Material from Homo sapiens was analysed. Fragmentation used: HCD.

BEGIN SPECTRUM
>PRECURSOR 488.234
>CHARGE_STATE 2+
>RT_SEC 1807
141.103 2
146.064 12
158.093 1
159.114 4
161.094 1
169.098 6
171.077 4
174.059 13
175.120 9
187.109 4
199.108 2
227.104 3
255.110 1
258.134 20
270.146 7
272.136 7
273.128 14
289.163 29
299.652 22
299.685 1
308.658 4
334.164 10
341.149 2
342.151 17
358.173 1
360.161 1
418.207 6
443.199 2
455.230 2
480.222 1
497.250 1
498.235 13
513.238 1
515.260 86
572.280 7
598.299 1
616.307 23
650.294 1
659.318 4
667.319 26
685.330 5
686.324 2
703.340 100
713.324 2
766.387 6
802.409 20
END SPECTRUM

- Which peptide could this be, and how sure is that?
  #1 (+42.01)-MVSTPENR: 99%

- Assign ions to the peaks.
  703.340 -> y6, 515.260 -> y4, 289.163 -> y2, 616.307 -> y5, 299.652 -> y5-H2O++, 258.134 -> y4++, 802.409 -> y7, 342.151 -> b3-H2O, 273.128 -> b2, 498.235 -> y4-NH3, 174.059 -> b1, 146.064 -> a1, 175.120 -> y1, 272.136 -> y2-NH3, 418.207 -> y3, 169.098 -> int. VS-H2O, 685.330 -> y6-H2O, 308.658 -> y5++, 187.109 -> int. VS, 159.114 -> int. VS-CO, 227.104 -> int. PE, 443.199 -> b4-H2O, 199.108 -> int. TP, 341.149 -> int. PEN, 158.093 -> y1-NH3, 598.299 -> y5-H2O, 497.250 -> y4-H2O, 360.161 -> b3

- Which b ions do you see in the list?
  b1, b2 and b3.